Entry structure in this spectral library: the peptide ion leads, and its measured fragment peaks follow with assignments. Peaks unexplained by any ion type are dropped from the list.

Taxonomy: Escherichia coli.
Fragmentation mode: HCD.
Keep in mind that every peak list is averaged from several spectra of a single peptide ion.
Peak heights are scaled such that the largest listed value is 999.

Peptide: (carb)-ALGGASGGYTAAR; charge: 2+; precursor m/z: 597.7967
115.050(145) "b(1)"
136.076(291) "imm(Y)"
143.118(49) "internal-LG-CO"
158.092(57) "y(1)-NH3"
159.076(66) "internal-AS"
171.113(104) "internal-LG"
175.119(427) "y(1)"
186.087(74) "internal-GGA"
200.139(120) "a(2)"
228.134(602) "b(2)"
246.156(75) "y(2)"
273.119(64) "internal-GGAS"
285.156(382) "b(3)"
299.172(121) "internal-LGGA"
317.193(71) "y(3)"
342.177(518) "b(4)"
413.215(81) "b(5)"
418.243(138) "y(4)"
475.228(61) "y(11)-H2O++"
581.305(98) "y(5)"
638.326(253) "y(6)"
695.347(643) "y(7)"
764.362(54) "y(8)-H2O"
782.379(999) "y(8)"
853.415(273) "y(9)"
910.437(444) "y(10)"
967.458(986) "y(11)"
1080.538(63) "y(12)"
Confidence: confident

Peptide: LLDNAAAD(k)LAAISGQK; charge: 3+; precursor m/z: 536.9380
101.071(122) "imm(Q)"
129.102(383) "y(1)-H2O"
130.087(259) "y(1)-NH3"
147.113(300) "y(1)"
158.093(112) "y(3)-NH3++"
199.181(999) "a(2)"
201.124(117) "internal-IS"
227.176(184) "b(2)"
230.077(342) "internal-DN"
258.145(147) "y(2)-NH3"
301.115(202) "internal-DNA"
332.194(132) "y(3)"
419.226(334) "y(4)"
541.764(120) "y(11)++"
568.277(127) "y(12)-H2O++"
577.280(187) "y(12)++"
603.349(119) "y(6)"
625.793(192) "y(13)-NH3++"
634.301(217) "y(13)++"
674.388(110) "y(7)"
682.811(136) "y(14)-H2O++"
683.305(240) "y(14)-NH3++"
691.815(270) "y(14)++"
739.853(123) "y(15)-NH3++"
748.358(166) "y(15)++"
Confidence: confident

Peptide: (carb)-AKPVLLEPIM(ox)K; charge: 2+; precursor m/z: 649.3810
129.102(999) "y(1)-H2O"
130.086(53) "y(1)-NH3"
147.113(76) "y(1)"
226.118(105) "b(2)-NH3"
230.150(35) "y(2)-CH4SO"
243.147(31) "b(2)"
294.149(90) "y(2)"
310.213(88) "internal-PVL"
322.187(30) "b(3)-H2O"
358.178(32) "internal-PIM(ox)"
423.299(36) "internal-PVLL"
440.287(167) "y(4)-CH4SO"
496.315(43) "y(9)-CH4SO++"
504.285(306) "y(4)"
528.312(96) "y(9)++"
615.315(42) "y(5)-H2O"
633.327(49) "y(5)"
682.417(44) "y(6)-CH4SO"
746.413(81) "y(6)"
795.501(71) "y(7)-CH4SO"
859.496(120) "y(7)"
958.564(36) "y(8)"
991.618(245) "y(9)-CH4SO"
1055.615(229) "y(9)"
Confidence: confident

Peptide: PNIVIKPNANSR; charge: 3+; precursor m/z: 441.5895
175.119(54) "y(1)"
184.108(105) "a(2)"
195.076(31) "b(2)-NH3"
200.139(194) "internal-NI-CO"
212.103(492) "b(2)"
228.135(208) "internal-NI"
242.186(129) "internal-IK"
325.187(137) "b(3)"
327.203(152) "internal-NIV"
329.667(122) "y(6)++"
393.715(207) "y(7)++"
424.259(57) "b(4)"
447.231(62) "y(4)"
450.257(86) "y(8)++"
499.791(101) "y(9)++"
556.334(96) "y(10)++"
613.354(112) "y(11)++"
641.301(35) "y(6)-NH3"
658.327(999) "y(6)"
786.422(203) "y(7)"
899.506(206) "y(8)"
998.574(86) "y(9)"
Confidence: confident